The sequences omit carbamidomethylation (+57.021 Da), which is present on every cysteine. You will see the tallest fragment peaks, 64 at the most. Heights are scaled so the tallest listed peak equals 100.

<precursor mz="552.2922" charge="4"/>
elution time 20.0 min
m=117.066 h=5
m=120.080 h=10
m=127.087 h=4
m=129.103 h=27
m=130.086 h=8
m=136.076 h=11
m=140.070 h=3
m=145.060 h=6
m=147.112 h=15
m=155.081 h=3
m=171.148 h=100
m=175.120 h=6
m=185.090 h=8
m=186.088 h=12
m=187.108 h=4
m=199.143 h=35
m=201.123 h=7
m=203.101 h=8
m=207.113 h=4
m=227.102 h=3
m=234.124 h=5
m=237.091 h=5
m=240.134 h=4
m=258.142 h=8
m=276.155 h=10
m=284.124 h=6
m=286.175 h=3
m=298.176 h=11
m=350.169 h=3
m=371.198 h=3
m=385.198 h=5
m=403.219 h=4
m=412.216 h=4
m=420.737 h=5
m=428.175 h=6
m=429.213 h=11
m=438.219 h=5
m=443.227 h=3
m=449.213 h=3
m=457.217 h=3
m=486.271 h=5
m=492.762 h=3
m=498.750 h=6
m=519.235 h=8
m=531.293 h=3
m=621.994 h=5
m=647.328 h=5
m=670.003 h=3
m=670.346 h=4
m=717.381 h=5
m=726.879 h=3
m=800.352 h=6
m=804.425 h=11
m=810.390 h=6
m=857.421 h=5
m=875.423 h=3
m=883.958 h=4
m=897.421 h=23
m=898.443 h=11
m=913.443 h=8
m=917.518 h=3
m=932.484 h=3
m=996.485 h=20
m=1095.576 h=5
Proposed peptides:
* VVSGPGEKPM[Oxidation]IVVSYKNEEK, 99%
Modified residues: oxidation on M10; Calculated monoisotopic mass: 2205.1351 Da; Mass error: +2.1 ppm; Share of listed intensity explained: 67%; Stretches of unproven order: G6-K8, P9-I11
Assignments: internal SG-CO 117.066; internal GP-CO 127.087; y1-H2O 129.103; y1-NH3 130.086; imm. Y 136.076; internal SG 145.060; y1 147.112; internal GP 155.081; a2 171.148; internal VS 187.108; b2 199.143; y3^2 203.101; y2-H2O 258.142; y2 276.155; internal PGE 284.124; b3 286.175; internal VSY 350.169; internal PGEK 412.216; y7^2 449.213; internal KPM[Oxidation]I 486.271; y8^2 498.750; y4 519.235; y16^3 621.994; y5 647.328; y18^3 670.003; y12^2 726.879; y6 810.390; y15-NH3^2 875.423; y15^2 883.958; y7 897.421; y16^2 932.484; y8 996.485; y9 1095.576

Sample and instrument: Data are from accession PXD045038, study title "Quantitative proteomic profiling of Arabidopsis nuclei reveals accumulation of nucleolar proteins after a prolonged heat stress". Material from Arabidopsis thaliana was analysed. Conditions of this sample: strain: Col-0; material: seedling nuclei; time: 15-day-old seedlings; medium: MS medium with 1% sucrose; extract: nuclear protein extract. Digestion enzyme: trypsin. Which instrument? Q Exactive Plus.